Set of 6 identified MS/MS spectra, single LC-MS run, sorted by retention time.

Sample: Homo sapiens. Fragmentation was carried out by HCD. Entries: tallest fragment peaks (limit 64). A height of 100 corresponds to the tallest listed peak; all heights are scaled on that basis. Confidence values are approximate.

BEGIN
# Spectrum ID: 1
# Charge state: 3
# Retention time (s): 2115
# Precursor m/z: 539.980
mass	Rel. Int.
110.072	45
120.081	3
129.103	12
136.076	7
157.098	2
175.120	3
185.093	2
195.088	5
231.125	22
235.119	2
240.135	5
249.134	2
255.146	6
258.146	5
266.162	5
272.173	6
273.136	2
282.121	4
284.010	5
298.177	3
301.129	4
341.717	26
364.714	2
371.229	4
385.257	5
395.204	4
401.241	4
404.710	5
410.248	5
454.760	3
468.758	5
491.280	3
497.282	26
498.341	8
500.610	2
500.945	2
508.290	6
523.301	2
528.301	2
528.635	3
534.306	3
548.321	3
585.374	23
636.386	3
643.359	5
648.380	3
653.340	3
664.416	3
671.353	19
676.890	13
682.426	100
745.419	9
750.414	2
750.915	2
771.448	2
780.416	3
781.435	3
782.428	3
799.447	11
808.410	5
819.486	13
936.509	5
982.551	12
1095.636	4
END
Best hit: KHGSIIYHPSILPR
Reliability: 99%
Competing matches: -
Molecular formula: C75H120N22O18 | Calculated monoisotopic mass: 1616.9151 Da | Measured neutral mass: 1616.918 Da
Assigned peaks:
  110.07 immonium H
  136.08 immonium Y
  157.10 PS-CO internal
  175.12 y1
  185.09 PS internal
  195.09 HG internal
  235.12 HP internal
  240.14 GSI-H2O internal
  249.13 b2-NH3
  255.15 y2-NH3
  258.15 GSI internal
  266.16 b2
  272.17 y2
  273.14 YH-CO internal
  282.12 HGS internal
  298.18 PSI internal
  301.13 YH internal
  341.72 y6++
  371.23 GSII internal
  385.26 y3
  395.20 HGSI internal
  401.24 y7-H2O++
  410.25 y7++
  468.76 b8++
  497.28 y13+++
  498.34 y4
  523.30 b5
  534.31 parent-NH3+++
  548.32 y9++
  585.37 y5
  636.39 b6
  648.38 y11++
  664.42 y6-H2O
  676.89 y12++
  682.43 y6
  745.42 y13++
  781.44 b7-H2O
  782.43 b7-NH3
  799.45 b7
  819.49 y7
  936.51 b8
  982.55 y8
  1095.64 y9

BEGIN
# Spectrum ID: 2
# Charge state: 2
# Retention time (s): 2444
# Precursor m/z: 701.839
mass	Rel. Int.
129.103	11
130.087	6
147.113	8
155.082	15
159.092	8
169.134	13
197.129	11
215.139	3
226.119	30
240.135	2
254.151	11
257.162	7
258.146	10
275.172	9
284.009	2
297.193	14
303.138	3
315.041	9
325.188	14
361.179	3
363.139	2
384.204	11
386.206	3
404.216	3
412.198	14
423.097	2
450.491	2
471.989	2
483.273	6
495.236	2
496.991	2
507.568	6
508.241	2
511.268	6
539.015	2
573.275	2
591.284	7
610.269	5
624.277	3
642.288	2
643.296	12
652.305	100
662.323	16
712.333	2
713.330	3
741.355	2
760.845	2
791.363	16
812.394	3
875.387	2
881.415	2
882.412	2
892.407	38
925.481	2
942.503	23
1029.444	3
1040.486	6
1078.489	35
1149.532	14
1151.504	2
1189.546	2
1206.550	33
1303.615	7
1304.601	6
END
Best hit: VPGAWTEIN[+0.9840]GQMV
Reliability: 90%
Competing matches: VPGAWTEINGQ[+0.9840]MV - 5%
Same sequence; the site is what is uncertain.
Molecular formula: C62H95N15O20S | Calculated monoisotopic mass: 1401.6599 Da | Measured neutral mass: 1401.663 Da
Assigned peaks, assuming the first:
  159.09 immonium W
  169.13 a2
  197.13 b2
  226.12 PGA internal
  254.15 b3
  297.19 a4
  325.19 b4
  412.20 PGAW internal
  483.27 a5
  511.27 b5
  642.29 PGAWTE internal
  662.32 y6
  741.36 b7
  791.36 y7
  875.39 y8-NH3
  892.41 y8
  1078.49 y9
  1149.53 y10
  1206.55 y11
  1303.62 y12

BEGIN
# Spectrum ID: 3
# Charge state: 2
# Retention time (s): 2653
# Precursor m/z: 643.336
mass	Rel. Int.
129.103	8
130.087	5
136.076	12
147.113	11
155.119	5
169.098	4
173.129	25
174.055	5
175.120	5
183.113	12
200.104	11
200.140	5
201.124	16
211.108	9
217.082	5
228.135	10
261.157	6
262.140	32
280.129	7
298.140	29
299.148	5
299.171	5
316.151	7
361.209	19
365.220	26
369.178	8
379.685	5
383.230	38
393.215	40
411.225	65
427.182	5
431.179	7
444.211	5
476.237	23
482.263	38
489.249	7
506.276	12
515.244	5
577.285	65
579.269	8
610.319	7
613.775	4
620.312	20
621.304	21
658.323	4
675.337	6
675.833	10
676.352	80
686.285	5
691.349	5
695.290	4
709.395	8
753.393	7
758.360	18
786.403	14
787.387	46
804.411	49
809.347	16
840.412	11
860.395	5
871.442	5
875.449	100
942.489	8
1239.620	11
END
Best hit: [-17.0265]-QVSLAQVTDVDK
Reliability: 99%
Competing matches: -
Molecular formula: C55H92N14O21 | Calculated monoisotopic mass: 1284.6561 Da | Measured neutral mass: 1284.657 Da
Assigned peaks:
  129.10 y1-H2O
  130.09 y1-NH3
  147.11 y1
  173.13 SL-CO internal
  183.11 a2
  200.10 AQ internal
  200.14 QV-CO internal
  201.12 SL internal
  211.11 b2
  217.08 TD internal
  228.14 QV internal
  262.14 y2
  280.13 b3-H2O
  298.14 b3
  299.17 AQV internal
  316.15 VTD internal
  361.21 y3
  383.23 a4
  393.22 b4-H2O
  411.23 b4
  431.18 TDVD internal
  444.21 QVTD internal
  476.24 y4
  482.26 b5
  577.29 y5
  610.32 b6
  676.35 y6
  709.40 b7
  786.40 y7-H2O
  787.39 y7-NH3
  804.41 y7
  875.45 y8

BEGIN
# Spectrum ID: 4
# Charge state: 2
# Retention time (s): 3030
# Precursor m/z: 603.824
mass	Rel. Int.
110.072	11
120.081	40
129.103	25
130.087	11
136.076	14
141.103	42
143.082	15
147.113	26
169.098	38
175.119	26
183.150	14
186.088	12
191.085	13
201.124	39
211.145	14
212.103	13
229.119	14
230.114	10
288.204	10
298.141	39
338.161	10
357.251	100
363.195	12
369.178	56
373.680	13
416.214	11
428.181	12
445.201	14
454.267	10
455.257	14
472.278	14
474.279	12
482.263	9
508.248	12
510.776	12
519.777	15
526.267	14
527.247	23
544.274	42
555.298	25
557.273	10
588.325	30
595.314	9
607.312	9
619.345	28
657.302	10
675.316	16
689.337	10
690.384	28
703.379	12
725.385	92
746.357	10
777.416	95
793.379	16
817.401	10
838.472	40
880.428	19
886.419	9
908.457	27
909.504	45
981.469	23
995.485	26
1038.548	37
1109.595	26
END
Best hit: PAEAIHNWIR
Reliability: 99%
Competing matches: -
Molecular formula: C55H83N17O14 | Calculated monoisotopic mass: 1205.6305 Da | Measured neutral mass: 1205.633 Da
Assigned peaks:
  110.07 immonium H
  141.10 a2
  169.10 b2
  175.12 y1
  288.20 y2
  298.14 b3
  363.20 y5++
  369.18 b4
  454.27 a5
  455.26 y7++
  474.28 y3
  482.26 b5
  508.25 b9-NH3++
  510.78 y8-H2O++
  519.78 y8++
  555.30 y9++
  588.33 y4
  595.31 parent-NH3++
  725.39 y5
  838.47 y6
  909.50 y7
  1038.55 y8
  1109.60 y9

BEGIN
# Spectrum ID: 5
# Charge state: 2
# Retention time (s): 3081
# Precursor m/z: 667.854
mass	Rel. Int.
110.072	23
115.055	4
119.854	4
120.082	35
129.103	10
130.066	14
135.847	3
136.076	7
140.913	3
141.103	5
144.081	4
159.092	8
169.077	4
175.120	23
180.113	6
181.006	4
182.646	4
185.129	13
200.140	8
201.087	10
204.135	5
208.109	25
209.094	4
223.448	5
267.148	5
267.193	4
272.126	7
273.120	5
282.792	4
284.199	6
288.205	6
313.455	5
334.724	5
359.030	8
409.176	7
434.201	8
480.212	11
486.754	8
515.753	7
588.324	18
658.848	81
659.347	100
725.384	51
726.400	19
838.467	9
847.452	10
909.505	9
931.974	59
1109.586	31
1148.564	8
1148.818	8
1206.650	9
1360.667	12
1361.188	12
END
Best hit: QPAEAIHNWIR
Reliability: 99%
Competing matches: -
Molecular formula: C60H91N19O16 | Calculated monoisotopic mass: 1333.6891 Da | Measured neutral mass: 1333.693 Da
Assigned peaks:
  110.07 immonium H
  159.09 immonium W
  175.12 y1
  185.13 AI internal
  201.09 AE internal
  208.11 b2-H2O
  209.09 b2-NH3
  272.13 AEA internal
  288.21 y2
  409.18 b4-NH3
  480.21 b5-NH3
  588.32 y4
  658.85 parent-H2O++
  659.35 parent-H2O++ M+1
  725.38 y5
  838.47 y6
  909.51 y7
  1109.59 y9
  1206.65 y10

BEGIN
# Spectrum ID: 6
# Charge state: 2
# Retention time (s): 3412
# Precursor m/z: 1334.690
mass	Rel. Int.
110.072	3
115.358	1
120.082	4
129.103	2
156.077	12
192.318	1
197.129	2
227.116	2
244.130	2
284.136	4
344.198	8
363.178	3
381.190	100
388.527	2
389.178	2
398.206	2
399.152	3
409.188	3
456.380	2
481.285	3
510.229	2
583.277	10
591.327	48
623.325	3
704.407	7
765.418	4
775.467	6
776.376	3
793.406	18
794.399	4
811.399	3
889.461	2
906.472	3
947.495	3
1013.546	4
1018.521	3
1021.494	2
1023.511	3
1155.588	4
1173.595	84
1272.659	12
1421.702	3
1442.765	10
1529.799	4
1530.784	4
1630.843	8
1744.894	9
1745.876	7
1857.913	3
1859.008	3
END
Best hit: LTFFNSTLNTSGLVPEGDALPIPGAH
Reliability: 99%
Competing matches: -
Molecular formula: C121H186N30O38 | Calculated monoisotopic mass: 2667.3544 Da | Measured neutral mass: 2667.365 Da
Assigned peaks:
  110.07 immonium H
  120.08 immonium F
  156.08 y1
  197.13 b2-H2O
  227.12 y2
  284.14 y3
  344.20 b3-H2O
  363.18 y4-H2O
  381.19 y4
  399.15 PEGD internal
  409.19 FFN internal
  583.28 PEGDAL internal
  591.33 y6
  623.33 b5
  704.41 y7
  811.40 b7
  906.47 b8-H2O
  947.50 y10
  1021.49 b9-NH3
  1155.59 y12-H2O
  1173.60 y12
  1272.66 y13
  1442.77 y15
  1529.80 y16
  1630.84 y17
  1744.89 y18